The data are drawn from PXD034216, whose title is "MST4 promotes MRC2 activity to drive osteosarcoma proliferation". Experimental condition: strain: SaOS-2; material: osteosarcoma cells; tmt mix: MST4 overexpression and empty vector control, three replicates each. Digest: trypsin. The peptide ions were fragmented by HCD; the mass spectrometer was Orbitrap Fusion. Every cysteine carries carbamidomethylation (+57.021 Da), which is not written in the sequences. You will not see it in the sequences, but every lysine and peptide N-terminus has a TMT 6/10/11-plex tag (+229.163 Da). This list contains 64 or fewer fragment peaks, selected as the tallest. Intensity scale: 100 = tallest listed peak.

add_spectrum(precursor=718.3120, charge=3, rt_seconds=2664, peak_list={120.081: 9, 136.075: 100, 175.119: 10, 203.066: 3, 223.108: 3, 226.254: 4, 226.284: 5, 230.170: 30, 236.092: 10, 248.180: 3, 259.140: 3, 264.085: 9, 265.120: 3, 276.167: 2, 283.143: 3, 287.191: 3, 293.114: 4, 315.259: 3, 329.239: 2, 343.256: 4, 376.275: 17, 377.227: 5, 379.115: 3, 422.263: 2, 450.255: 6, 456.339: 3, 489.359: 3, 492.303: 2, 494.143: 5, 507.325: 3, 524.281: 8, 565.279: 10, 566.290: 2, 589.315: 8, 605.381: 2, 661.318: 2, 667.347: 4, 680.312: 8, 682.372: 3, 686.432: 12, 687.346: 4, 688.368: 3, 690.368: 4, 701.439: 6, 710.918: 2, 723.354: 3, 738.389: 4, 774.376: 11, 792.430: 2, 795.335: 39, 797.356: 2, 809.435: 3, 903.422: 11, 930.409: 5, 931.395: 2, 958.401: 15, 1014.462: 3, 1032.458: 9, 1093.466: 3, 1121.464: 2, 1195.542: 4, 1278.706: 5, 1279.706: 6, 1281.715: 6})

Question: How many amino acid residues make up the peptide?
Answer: Peptide length = 15 residues.

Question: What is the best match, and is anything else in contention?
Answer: GYN(deam)DDYYEESYFTTR (confidence 0.99)

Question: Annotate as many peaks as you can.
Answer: 175.119 [y1] | 276.167 [y2] | 524.281 [y4] | 687.346 [y5] | 774.376 [y6] | 903.422 [y7] | 1032.458 [y8] | 1195.542 [y9] | 287.191 [b1] | 450.255 [b2] | 565.279 [b3] | 680.312 [b4] | 795.335 [b5] | 958.401 [b6] | 1121.464 [b7] | 259.140 [y2-NH3] | 1014.462 [y8-H2O] | 422.263 [a2] | 930.409 [a6] | 1093.466 [a7] | 265.120 [int. YE-CO] | 293.114 [int. YE] | 120.081 [F immonium] | 136.075 [Y immonium] | 230.170 [cleaved tag]

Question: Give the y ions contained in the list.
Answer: y1, y2, y4, y5, y6, y7, y8 and y9.

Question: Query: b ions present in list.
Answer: b1, b2, b3, b4, b5, b6 and b7.

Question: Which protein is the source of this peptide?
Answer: Emerin (EMD, P50402), residues 89 to 103.